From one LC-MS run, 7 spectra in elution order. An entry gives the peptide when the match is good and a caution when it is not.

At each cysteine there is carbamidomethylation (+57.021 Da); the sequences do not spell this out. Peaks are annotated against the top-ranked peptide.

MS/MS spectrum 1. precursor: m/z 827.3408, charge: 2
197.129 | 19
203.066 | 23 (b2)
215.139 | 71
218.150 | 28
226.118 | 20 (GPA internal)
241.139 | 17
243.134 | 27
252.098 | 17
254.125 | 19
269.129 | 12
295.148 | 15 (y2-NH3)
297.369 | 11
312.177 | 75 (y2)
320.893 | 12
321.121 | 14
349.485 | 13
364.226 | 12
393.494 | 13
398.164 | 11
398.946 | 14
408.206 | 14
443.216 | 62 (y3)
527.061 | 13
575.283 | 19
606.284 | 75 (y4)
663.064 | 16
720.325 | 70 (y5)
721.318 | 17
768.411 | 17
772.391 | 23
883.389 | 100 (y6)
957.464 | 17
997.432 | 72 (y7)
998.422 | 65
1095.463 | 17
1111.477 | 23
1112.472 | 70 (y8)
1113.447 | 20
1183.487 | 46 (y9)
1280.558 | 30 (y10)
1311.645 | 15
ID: SDNGPAN[+0.9840]NYNYMHR (0.55); else SDNGPANN[+0.9840]YNYMHR (0.35); else SDN[+0.9840]GPANNYNYMHR (0.05)
These differ only in where the modification sits.

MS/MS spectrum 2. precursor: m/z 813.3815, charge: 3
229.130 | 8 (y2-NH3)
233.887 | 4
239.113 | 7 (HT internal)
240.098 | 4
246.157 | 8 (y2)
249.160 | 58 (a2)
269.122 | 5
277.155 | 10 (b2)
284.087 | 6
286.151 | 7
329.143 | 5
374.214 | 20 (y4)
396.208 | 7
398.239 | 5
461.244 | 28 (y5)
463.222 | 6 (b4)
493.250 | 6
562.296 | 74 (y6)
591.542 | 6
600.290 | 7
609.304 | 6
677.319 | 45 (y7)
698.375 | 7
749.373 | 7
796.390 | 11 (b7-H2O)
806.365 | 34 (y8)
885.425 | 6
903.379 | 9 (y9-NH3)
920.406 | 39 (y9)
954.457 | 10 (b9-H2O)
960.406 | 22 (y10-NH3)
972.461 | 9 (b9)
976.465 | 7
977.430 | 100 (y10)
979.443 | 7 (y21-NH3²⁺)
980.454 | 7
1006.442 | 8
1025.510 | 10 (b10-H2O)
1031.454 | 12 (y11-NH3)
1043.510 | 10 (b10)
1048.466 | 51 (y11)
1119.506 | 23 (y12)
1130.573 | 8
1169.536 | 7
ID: LYGELHTASASTSAAGNEDTSGAAR at M+1 (0.99)

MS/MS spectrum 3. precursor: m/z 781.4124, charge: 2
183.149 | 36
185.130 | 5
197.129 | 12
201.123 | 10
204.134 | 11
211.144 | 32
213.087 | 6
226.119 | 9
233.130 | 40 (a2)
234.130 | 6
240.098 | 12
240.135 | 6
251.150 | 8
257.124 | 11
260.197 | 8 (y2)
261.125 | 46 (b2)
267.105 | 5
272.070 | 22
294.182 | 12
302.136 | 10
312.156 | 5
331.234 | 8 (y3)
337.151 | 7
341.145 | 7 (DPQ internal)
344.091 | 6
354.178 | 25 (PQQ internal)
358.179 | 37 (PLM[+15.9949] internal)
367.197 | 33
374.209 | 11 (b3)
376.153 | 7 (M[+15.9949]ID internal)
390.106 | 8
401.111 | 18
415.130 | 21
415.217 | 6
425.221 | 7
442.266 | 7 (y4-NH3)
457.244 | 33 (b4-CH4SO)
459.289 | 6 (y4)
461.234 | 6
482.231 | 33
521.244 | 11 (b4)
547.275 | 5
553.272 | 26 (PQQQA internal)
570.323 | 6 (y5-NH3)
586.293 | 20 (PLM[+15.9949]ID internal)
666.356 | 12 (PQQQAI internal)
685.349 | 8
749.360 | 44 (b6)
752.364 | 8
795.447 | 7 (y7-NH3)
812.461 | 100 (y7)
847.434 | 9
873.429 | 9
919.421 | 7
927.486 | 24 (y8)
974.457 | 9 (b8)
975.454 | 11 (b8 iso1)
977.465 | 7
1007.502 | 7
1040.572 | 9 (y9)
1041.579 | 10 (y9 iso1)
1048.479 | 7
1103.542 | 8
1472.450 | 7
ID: YPLM[+15.9949]IDPQQQAIK at M+1 (0.99)

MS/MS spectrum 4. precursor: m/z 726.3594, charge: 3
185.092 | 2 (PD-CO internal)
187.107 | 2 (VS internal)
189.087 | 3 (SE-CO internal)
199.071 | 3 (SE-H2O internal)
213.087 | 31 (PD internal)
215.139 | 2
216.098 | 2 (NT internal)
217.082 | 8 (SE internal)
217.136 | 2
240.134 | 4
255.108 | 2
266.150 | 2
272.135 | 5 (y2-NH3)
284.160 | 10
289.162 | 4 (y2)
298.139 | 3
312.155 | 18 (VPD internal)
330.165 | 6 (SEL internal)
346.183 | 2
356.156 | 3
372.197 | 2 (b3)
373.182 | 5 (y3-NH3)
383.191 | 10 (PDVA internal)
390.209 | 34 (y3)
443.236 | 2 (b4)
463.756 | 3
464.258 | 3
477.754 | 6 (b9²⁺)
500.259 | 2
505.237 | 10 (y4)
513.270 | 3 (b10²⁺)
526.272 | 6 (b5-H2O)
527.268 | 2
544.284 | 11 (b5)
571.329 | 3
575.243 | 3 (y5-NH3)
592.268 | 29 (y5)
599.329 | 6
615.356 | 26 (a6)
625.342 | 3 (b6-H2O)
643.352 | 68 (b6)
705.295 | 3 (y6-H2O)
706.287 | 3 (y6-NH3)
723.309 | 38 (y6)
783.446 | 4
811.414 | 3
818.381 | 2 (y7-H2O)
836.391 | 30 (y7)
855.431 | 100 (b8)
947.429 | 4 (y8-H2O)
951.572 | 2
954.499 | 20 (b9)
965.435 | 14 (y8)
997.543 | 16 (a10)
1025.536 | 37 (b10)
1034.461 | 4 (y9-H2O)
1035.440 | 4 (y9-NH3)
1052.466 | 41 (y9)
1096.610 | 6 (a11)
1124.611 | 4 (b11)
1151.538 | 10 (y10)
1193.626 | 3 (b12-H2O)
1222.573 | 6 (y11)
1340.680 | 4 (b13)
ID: RNTATVPDVAVSELMSDTNR at M+1 (0.99)

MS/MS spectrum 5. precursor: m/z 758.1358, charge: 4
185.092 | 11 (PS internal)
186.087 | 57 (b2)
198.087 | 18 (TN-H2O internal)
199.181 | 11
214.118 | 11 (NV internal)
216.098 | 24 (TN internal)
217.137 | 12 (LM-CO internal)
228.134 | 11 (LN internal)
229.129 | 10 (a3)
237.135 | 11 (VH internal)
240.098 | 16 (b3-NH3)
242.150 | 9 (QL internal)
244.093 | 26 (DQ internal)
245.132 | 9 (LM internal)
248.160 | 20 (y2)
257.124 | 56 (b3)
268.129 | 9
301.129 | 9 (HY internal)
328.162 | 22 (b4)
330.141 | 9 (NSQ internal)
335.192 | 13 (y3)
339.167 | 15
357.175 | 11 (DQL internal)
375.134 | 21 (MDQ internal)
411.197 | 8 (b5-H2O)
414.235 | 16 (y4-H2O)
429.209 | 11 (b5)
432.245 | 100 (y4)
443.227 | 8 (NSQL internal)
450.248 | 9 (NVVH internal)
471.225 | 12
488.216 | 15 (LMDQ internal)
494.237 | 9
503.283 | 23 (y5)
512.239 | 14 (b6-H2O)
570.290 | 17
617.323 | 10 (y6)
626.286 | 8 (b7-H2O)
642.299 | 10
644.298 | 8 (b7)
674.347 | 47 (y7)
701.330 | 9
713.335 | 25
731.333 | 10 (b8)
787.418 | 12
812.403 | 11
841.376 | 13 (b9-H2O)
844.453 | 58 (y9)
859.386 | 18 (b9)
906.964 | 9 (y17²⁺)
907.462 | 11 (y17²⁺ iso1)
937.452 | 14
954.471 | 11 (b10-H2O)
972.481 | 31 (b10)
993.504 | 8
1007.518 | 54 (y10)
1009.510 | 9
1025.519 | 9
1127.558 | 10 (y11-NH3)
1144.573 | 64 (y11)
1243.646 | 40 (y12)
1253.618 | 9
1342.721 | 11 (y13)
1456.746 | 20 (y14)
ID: NAAATTNSQLLMDQLNVVHYGIGNAPSTK at M+1 (0.98)

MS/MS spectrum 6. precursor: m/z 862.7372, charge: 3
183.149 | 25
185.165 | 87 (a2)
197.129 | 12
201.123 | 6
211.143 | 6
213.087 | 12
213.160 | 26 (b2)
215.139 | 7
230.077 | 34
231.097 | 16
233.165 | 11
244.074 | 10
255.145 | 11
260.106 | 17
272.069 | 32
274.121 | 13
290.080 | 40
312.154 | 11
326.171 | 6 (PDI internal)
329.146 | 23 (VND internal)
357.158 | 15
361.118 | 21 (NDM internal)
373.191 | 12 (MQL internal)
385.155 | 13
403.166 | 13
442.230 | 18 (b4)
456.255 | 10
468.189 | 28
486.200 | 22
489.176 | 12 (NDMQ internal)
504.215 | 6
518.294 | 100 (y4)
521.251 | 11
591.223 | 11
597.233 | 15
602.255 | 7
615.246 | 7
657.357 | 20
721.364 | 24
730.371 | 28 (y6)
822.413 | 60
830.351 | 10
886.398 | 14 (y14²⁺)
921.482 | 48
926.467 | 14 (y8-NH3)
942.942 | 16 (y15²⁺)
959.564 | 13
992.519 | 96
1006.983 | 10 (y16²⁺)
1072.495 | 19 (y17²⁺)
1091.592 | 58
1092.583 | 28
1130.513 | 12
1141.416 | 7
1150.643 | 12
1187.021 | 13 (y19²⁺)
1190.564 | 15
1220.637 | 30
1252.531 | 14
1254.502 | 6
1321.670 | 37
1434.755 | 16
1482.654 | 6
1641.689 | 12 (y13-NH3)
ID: LVNDMQLLCCMTYGRPDITER at M+1 (0.90)

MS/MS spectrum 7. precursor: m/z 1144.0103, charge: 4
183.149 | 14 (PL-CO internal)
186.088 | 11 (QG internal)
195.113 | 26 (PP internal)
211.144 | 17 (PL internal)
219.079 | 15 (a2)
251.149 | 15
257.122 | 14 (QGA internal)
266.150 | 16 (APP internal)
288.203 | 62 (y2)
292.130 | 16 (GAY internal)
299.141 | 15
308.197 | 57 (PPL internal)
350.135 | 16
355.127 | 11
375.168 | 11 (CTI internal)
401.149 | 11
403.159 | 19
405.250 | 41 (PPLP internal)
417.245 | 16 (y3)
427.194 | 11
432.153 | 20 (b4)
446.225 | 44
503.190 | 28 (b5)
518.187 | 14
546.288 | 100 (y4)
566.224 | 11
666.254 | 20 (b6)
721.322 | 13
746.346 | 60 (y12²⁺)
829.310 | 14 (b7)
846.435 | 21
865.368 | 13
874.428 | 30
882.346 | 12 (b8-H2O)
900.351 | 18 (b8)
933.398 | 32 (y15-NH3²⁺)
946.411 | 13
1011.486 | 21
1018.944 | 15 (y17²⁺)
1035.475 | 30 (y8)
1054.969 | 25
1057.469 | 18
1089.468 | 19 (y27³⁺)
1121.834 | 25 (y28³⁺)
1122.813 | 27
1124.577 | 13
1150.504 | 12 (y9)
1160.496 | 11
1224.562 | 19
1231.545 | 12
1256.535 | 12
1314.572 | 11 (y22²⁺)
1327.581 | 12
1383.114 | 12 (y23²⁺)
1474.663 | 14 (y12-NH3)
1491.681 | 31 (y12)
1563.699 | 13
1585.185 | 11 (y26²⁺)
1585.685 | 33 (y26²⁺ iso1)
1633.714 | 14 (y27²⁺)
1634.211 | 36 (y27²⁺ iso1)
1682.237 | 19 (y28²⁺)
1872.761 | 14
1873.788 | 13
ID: DMQGAYYAPPLPPPCFHEYVEAPGEFDGQRDCTIDEELR at M+3 (0.90)

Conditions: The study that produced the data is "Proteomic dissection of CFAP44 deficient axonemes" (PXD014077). The origin of the sample is Leishmania mexicana MHOM/GT/2001/U1103. Recorded for this sample: strain: MHOM/GT/2001/U1103 Cas9 T7; material: flagellar skeletons (axonemes) of promastigotes; genotype: parental (Cas9 T7); extract: detergent- and salt-insoluble flagellar skeleton fraction. The protease used was trypsin. Fragmentation: HCD; instrument: Q Exactive.